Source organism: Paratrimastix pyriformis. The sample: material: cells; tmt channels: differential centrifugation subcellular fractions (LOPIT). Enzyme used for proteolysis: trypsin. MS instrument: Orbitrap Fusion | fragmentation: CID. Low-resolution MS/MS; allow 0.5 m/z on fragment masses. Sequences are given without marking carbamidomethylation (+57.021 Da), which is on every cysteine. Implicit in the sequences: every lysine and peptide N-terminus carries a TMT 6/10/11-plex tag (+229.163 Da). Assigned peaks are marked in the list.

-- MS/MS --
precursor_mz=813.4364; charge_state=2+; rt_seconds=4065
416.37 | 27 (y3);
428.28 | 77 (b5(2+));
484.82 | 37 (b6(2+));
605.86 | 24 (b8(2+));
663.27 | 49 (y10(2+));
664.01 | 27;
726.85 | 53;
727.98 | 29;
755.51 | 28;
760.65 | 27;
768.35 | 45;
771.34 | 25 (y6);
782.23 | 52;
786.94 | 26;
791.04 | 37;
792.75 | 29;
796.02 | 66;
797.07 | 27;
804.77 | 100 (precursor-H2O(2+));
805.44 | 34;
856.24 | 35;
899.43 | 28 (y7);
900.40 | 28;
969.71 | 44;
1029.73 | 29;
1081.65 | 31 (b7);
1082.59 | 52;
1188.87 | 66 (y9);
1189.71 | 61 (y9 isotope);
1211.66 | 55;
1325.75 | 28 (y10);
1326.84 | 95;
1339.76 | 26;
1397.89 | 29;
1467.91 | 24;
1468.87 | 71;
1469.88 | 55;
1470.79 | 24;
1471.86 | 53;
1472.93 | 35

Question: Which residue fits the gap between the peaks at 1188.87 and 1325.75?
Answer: The gap amounts to 136.88; the matching residue is histidine (H) at residue mass 137.06.

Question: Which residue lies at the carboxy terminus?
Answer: R (arginine).

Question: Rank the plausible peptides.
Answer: AHCEQIIEQLR
Probability: 0.99

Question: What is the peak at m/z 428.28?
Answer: The ion b5(2+) accounts for m/z 428.28: the first 5 residues (AHCEQ), charge 2+.

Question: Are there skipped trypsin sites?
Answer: None were missed.

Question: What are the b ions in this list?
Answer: b5, b6, b7 and b8.

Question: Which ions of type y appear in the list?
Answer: y3, y6, y7, y9 and y10.